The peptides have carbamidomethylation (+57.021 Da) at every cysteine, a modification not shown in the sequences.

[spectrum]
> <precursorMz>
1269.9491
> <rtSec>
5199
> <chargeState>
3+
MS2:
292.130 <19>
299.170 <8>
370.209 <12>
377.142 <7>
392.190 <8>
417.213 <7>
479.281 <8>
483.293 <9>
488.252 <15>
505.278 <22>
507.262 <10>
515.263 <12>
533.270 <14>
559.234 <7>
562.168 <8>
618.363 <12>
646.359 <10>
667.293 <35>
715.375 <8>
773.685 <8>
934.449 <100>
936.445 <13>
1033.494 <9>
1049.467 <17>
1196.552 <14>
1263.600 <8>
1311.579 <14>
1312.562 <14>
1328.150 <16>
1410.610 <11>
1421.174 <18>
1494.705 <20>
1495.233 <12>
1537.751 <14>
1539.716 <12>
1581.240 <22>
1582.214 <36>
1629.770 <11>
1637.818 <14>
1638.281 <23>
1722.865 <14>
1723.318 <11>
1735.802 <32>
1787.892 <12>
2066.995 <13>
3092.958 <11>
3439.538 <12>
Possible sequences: {"AYGAGLLSSFGELQ(deam)YALSDKPEVVDFDPAVCCVTK": 0.80}
Observed mass: 3806.825 Da
Assigned peaks: 292.13 = b3 | 299.17 = internal GAGL | 505.28 = a6 | 507.26 = y4 | 515.26 = b6-H2O | 533.27 = b6 | 618.36 = a7 | 646.36 = b7 | 667.29 = y5 | 715.38 = b8-H2O | 934.45 = y8 | 1033.49 = y18++ | 1049.47 = y9 | 1196.55 = y10 | 1311.58 = y11 | 1328.15 = y23++ | 1421.17 = y25++ | 1494.71 = y26++ | 1629.77 = b16 | 1638.28 = y29++ | 1723.32 = y31++ | 1735.80 = y15

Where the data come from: Proteins were proteolysed with trypsin. Fragmentation: HCD.